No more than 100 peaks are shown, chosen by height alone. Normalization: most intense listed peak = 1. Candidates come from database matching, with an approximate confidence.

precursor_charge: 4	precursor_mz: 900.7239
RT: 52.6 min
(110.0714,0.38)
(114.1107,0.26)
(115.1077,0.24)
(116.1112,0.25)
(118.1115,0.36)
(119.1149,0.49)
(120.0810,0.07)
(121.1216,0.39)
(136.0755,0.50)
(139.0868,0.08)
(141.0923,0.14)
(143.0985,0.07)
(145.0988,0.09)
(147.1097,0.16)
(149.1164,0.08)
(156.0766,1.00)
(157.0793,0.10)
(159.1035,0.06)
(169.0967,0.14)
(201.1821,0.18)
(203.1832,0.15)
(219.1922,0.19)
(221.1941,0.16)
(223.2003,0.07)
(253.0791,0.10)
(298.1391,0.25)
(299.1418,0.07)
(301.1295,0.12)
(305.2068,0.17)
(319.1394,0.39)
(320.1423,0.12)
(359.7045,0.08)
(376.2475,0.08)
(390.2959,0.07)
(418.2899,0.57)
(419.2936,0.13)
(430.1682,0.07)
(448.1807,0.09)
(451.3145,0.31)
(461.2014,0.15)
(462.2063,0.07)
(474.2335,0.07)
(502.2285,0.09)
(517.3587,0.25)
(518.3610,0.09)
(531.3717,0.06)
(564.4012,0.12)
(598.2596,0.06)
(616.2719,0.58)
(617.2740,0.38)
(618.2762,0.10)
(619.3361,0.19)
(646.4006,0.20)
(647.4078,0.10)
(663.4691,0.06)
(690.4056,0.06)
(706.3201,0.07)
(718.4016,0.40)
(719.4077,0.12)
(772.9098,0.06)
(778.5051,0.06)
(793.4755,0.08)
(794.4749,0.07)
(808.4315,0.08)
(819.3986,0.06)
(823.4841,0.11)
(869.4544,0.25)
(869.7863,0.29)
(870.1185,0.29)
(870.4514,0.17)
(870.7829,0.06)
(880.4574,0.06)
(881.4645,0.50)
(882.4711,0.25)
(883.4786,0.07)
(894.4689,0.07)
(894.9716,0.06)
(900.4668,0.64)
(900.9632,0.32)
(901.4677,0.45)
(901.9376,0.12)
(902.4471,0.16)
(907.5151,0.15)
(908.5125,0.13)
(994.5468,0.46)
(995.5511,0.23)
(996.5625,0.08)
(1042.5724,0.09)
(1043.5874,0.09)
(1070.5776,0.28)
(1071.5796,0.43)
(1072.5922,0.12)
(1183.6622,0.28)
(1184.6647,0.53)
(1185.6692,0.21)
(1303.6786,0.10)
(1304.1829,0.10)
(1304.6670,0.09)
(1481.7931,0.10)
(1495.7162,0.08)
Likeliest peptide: (itraq8)-AENVYIPPSGYFGITAATGGLADDHDVLK(itraq8) (confidence 99%)
Molecular formula: C149[13C]14H251N39[15N]2O50
Precursor error: -2.9 ppm
Intensity explained: 38%
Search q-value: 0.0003
Source protein: Lectin, mannose-binding, 1 (C7M84_019072, A0A423SFQ4)
Location: 213-241
Protein's organism: Penaeus vannamei
Observed mass: 3598.866 Da
Peak assignments: imm. H (110.0714), reporter ion (114.1107), reporter ion (115.1077), reporter ion (116.1112), reporter ion (118.1115), reporter ion (119.1149), reporter ion (121.1216), imm. Y (136.0755), b1 (376.2475), y1 (451.3145), internal PPSGY (502.2285), y2 (564.4012), b3 (619.3361), y3 (663.4691), a4 (690.4056), b4 (718.4016), b4 isotope (719.4077), y12^2 (772.9098), y4 (778.5051), y13^2 (808.4315), y23^3 (869.4544), y23^3 isotope (869.7863), y23^3 2nd isotope (870.1185), y23^3 3rd isotope (870.4514), b5 (881.4645), b5 isotope (882.4711), b5 2nd isotope (883.4786), y15^2 (894.4689), y15^2 isotope (894.9716), b6 (994.5468), b6 isotope (995.5511), b6 2nd isotope (996.5625), y23^2 (1303.6786), y23^2 isotope (1304.1829)

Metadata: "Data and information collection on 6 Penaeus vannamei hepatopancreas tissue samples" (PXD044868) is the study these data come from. The sample originates from Penaeus vannamei. Sample details: material: hepatopancreas; treatment: white spot syndrome virus infection; time: 12 h post infection. Proteins were digested with trypsin. Instrument for these spectra: Q Exactive HF.